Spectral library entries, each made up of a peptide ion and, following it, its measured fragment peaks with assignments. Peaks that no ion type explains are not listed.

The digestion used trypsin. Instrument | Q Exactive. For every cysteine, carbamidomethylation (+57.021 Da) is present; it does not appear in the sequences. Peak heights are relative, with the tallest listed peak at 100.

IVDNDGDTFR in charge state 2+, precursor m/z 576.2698
175.119 15 y1
185.165 76 a2
187.108 2 internal VD-CO
213.160 20 b2
215.103 5 internal VD
230.077 2 internal DN
305.158 2 y2-NH3
322.186 2 y2
328.190 2 b3
423.236 28 y3
595.284 43 y5
710.310 12 y6
807.333 5 y7-NH3
824.353 27 y7
939.381 100 y8
1021.429 5 y9-NH3
1038.452 21 y9
Estimated confidence: 99%

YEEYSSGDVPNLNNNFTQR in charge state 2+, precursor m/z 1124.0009
175.118 6 y1
212.101 1 internal PN
251.101 2 internal YS
259.091 4 internal EE
260.085 2 internal SGD
265.117 12 a2
293.111 23 b2
303.175 2 y2
347.116 4 internal SSGD
404.146 3 b3-H2O
404.222 6 y3
422.153 23 b3
551.288 2 y4
557.221 4 a4
585.213 3 b4
665.333 2 y5
672.253 2 b5
779.373 6 y6
876.396 2 y7-NH3
893.418 11 y7
1006.502 2 y8
1030.394 2 b9
1200.574 8 y10-NH3
1217.594 100 y10
1316.653 14 y11
1488.710 10 y13
1575.734 9 y14
1662.772 9 y15
1663.772 11 y15 isotope
Estimated confidence: 99%

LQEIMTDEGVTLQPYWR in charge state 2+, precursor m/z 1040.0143
175.118 43 y1
215.137 9 internal TL
225.122 15 b2-NH3
242.148 74 b2
243.131 10 internal EI
258.106 10 internal QE
371.190 100 b3
484.274 13 b4
621.312 90 y4
749.363 15 y5
862.453 15 y6
963.489 48 y7
1119.590 43 y9
1248.629 29 y10
1363.666 33 y11
1364.662 55 y11 isotope
1464.704 62 y12
1595.742 57 y13
Estimated confidence: 99%

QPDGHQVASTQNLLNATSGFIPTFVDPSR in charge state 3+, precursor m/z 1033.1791
175.117 7 y1
228.132 4 internal QV
243.108 5 internal QN
299.169 4 internal QVA
342.175 4 y3-NH3
359.200 93 y3
474.228 10 y4
518.194 5 b5-NH3
535.220 5 b5
560.264 6 internal PTFVD
566.756 4 b11-NH3²⁺
573.298 5 y5
623.277 15 b12-H2O²⁺
623.775 16 b12-NH3²⁺
632.285 7 b12²⁺
646.252 9 b6-NH3
679.817 13 b13-H2O²⁺
680.314 24 b13-NH3²⁺
688.827 9 b13²⁺
720.360 5 y6
736.857 5 b14-NH3²⁺
744.338 6 b7-H2O
745.319 17 b7-NH3
793.382 4 b15-H2O²⁺
815.371 4 b8-H2O
816.356 21 b8-NH3
821.403 5 y7
828.896 6 b16-H2O²⁺
829.399 16 b16-NH3²⁺
833.375 4 b8
901.437 5 y8-NH3
903.386 8 b9-NH3
918.459 100 y8
1021.465 4 b10
1031.542 16 y9
1132.489 6 b11-NH3
1178.610 12 y10
1235.632 27 y11
1246.541 11 b12-NH3
1282.163 4 y24²⁺
1322.662 29 y12
1359.618 10 b13-NH3
1423.707 26 y13
1471.722 4 b14-H2O
1472.698 9 b14-NH3
1489.724 4 b14
1494.742 13 y14
1608.793 17 y15
Estimated confidence: 99%

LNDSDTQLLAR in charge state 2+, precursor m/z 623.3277
175.118 45 y1
200.138 17 a2
211.107 23 b2-NH3
228.134 42 b2
246.155 29 y2
326.136 7 b3-NH3
343.159 7 b3
359.239 27 y3
472.324 36 y4
600.381 28 y5
701.426 59 y6
816.452 47 y7
903.488 56 y8
1000.499 14 b9
1018.511 100 y9
1115.535 7 y10-NH3
1132.550 32 y10
Estimated confidence: 99%

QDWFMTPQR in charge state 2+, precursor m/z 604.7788
159.090 75 imm W
175.118 90 y1
216.097 12 a2
226.081 44 b2-H2O
227.064 22 b2-NH3
244.091 48 b2
383.201 35 y3-NH3
400.228 76 y3
413.143 34 b3-NH3
501.275 58 y4
595.774 28 precursor-H2O²⁺
632.315 100 y5
779.377 66 y6
965.461 73 y7
Estimated confidence: 99%